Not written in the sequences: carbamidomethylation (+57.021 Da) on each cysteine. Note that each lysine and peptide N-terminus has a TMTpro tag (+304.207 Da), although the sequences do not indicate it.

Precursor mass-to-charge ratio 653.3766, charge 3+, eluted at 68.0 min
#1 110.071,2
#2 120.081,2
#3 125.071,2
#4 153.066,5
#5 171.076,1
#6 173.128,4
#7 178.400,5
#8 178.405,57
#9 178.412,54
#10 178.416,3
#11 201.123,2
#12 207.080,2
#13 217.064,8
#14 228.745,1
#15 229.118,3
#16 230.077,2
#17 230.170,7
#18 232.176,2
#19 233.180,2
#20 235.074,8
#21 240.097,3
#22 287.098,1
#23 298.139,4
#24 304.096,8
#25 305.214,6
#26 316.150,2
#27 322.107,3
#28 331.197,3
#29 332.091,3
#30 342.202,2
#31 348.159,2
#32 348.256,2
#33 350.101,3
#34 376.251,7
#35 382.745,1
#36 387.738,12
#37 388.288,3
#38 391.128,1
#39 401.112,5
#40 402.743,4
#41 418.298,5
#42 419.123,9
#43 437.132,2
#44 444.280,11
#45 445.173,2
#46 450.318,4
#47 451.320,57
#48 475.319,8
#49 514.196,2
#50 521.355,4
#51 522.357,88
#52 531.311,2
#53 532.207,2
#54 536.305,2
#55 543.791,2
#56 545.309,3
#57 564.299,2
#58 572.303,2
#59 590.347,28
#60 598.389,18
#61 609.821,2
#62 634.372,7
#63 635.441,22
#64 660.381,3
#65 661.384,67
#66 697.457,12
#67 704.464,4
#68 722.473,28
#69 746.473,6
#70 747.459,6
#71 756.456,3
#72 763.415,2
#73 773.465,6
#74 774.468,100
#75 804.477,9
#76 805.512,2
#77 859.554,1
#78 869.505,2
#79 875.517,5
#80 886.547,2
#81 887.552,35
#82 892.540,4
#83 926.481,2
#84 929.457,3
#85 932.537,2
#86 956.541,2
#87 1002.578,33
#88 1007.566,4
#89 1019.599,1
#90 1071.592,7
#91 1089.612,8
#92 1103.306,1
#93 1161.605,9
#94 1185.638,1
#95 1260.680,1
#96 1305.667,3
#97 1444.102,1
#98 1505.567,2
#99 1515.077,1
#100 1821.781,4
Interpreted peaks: int(SL-28) at 173.128, int(SL) at 201.123, int(SM[+15.9949]-28) at 207.080, int(SM[+15.9949]-18) at 217.064, int(ID) at 229.118, int(SM[+15.9949]) at 235.074, int(IDS-18) at 298.139, int(SM[+15.9949]S-18) at 304.096, whole tag at 305.214, int(IDS) at 316.150, int(SM[+15.9949]S) at 322.107, int(DSM[+15.9949]-18) at 332.091, int(LID) at 342.202, int(M[+15.9949]SL) at 348.159, a1 at 348.256, int(DSM[+15.9949]) at 350.101, b1 at 376.251, int(DSM[+15.9949]S) at 437.132, y1 at 451.320, b2 at 475.319, y2 at 522.357, b3 at 590.347, y3 at 635.441, b4 at 661.384, y4-18 at 704.464, y4 at 722.473, a5 at 746.473, b5-18 at 756.456, b5 at 774.468, y5-64 at 805.512, a6 at 859.554, y5 at 869.505, b6 at 887.552, y6-64 at 892.540, y6 at 956.541, b7 at 1002.578, y7-64 at 1007.566, b8-18 at 1071.592, b8 at 1089.612, b10-18 at 1305.667
Rank 1: AVDALIDSM[+15.9949]SLAK 0.99
Mods: oxidation on M9 | Formula: C73[13C]14H150N16[15N]4O27S | Monoisotopic mass: 1957.1051 Da | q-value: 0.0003 | Source protein: X-ray repair cross-complementing protein 5 (XRCC5, P13010) | Species: Homo sapiens | Measured neutral mass: 1957.108 Da | Peptide ends: one end was not made by the enzyme

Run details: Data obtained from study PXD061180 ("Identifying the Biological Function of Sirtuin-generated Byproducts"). Organism: Homo sapiens. Experimental condition: strain: HCT116; material: cell lysate; extract: soluble fraction after 48-58 °C heat gradient; multiplexed treatments: water control, O-acetyl-ADP-ribose, ADP-ribose, nicotinamide, NAD, AMP (1 mM each). The proteins had been digested by trypsin. Recorded with HCD fragmentation (instrument: Orbitrap Fusion Lumos).